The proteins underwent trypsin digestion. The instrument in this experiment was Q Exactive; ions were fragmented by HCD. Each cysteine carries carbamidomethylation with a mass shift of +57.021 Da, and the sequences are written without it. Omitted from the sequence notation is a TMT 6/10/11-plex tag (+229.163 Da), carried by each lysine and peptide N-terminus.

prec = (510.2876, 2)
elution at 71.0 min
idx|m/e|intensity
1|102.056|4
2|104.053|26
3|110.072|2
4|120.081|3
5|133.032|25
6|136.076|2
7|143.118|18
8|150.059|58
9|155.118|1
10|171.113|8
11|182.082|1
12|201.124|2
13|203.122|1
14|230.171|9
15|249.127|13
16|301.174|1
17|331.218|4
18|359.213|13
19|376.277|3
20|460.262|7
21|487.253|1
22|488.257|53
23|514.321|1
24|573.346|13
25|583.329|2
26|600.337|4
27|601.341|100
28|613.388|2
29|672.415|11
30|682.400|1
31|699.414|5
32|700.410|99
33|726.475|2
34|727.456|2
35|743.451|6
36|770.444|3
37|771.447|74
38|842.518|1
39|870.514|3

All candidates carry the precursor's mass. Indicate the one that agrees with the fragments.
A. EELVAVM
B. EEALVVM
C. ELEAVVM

Option A.

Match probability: 99%
Peak annotations: {"150.059": "y1", "249.127": "y2", "359.213": "b1", "488.257": "b2", "601.341": "b3", "700.410": "b4", "771.447": "b5", "870.514": "b6", "583.329": "b3-H2O", "682.400": "b4-H2O", "331.218": "a1", "460.262": "a2", "573.346": "a3", "672.415": "a4", "743.451": "a5", "842.518": "a6", "143.118": "int VA-CO", "171.113": "int VA", "102.056": "imm(E)", "104.053": "imm(M)", "230.171": "whole tag"}